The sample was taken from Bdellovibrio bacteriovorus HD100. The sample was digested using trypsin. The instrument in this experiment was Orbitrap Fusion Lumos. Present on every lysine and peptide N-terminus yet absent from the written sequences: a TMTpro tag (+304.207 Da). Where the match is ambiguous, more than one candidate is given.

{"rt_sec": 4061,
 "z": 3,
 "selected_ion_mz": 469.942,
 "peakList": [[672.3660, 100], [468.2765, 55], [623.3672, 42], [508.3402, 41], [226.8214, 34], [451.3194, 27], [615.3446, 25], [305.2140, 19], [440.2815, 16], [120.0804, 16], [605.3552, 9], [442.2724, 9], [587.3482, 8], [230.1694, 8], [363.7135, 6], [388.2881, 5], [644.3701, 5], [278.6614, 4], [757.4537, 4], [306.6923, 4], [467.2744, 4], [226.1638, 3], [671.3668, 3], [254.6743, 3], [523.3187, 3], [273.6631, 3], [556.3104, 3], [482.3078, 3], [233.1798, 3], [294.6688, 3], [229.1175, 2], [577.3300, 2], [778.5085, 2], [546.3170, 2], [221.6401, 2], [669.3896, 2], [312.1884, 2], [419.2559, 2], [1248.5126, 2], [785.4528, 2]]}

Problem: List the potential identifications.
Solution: {"YFGIDGK": "95%"}

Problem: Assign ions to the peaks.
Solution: y1 +K 451.3194, y1 2+ 226.1638, y2 +G 508.3402, y2 2+ 254.6743, y3 +D 623.3672, y3 2+ 312.1884, b1 +Y 468.2765, b2 +F 615.3446, b3 +G 672.3660, b4 +I 785.4528, y3-H2O 605.3552, a1 440.2815, a2 587.3482, a3 644.3701, a4 757.4537, int ID 229.1175, immonium F 120.0804, intact tag 305.2140

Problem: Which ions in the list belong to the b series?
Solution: b1, b2, b3 and b4.

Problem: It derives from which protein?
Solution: Uncharacterized protein (Bd1104, Q6MNX3), residues 212 to 218.